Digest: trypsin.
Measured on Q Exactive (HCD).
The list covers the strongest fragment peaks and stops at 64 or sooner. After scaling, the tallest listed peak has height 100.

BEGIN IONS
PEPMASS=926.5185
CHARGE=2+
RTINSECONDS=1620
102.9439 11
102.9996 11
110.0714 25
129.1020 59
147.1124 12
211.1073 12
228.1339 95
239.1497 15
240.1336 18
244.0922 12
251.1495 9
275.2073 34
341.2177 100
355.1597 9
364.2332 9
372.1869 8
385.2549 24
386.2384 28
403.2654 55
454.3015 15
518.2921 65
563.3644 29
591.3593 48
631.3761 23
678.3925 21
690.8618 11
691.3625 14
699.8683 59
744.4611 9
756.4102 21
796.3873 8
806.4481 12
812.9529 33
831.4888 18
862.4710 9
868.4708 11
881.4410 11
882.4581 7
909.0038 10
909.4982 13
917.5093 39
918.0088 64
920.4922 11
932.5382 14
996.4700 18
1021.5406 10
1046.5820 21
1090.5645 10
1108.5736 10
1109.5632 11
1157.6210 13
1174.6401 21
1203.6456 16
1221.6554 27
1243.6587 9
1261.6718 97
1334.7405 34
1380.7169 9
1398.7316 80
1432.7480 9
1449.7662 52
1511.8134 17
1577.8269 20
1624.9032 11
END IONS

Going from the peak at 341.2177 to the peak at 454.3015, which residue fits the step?
The match is leucine or isoleucine (L/I): gap 113.0838, residue mass 113.0841.

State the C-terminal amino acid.
Lysine, i.e. K.

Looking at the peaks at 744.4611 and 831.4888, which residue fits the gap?
Subtraction gives 87.0277, which matches the residue mass of serine (S) (87.0320).

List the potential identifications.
{"VQLLHSQNTSLIN(+0.98)QKK": 0.99}

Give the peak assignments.
  110.0714 imm H
  129.1020 y1-H2O
  147.1124 y1
  211.1073 b2-NH3
  228.1339 b2
  244.0922 internal N(+0.98)Q
  251.1495 internal LH
  275.2073 y2
  341.2177 b3
  364.2332 internal LLH
  372.1869 internal N(+0.98)QK
  385.2549 y3-H2O
  386.2384 y3-NH3
  403.2654 y3
  454.3015 b4
  518.2921 y4
  563.3644 a5
  591.3593 b5
  631.3761 y5
  678.3925 b6
  690.8618 y12-H2O++
  691.3625 y12-NH3++
  699.8683 y12++
  744.4611 y6
  756.4102 y13++
  806.4481 b7
  812.9529 y14++
  831.4888 y7
  868.4708 y15-NH3++
  917.5093 precursor-H2O++
  918.0088 precursor-NH3++
  920.4922 b8
  932.5382 y8
  1021.5406 b9
  1046.5820 y9
  1090.5645 b10-H2O
  1108.5736 b10
  1157.6210 y10-NH3
  1174.6401 y10
  1203.6456 b11-H2O
  1221.6554 b11
  1243.6587 y11-H2O
  1261.6718 y11
  1334.7405 b12
  1380.7169 y12-H2O
  1398.7316 y12
  1432.7480 b13-NH3
  1449.7662 b13
  1511.8134 y13
  1577.8269 b14
  1624.9032 y14

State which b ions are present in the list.
b2, b3, b4, b5, b6, b7, b8, b9, b10, b11, b12, b13 and b14.

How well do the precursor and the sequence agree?
Error +0.6 ppm vs. calculated m/z 926.5180.

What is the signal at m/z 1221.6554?
The peak at m/z 1221.6554 comes from b11, that is, the first 11 residues (VQLLHSQNTSL), charge 1+.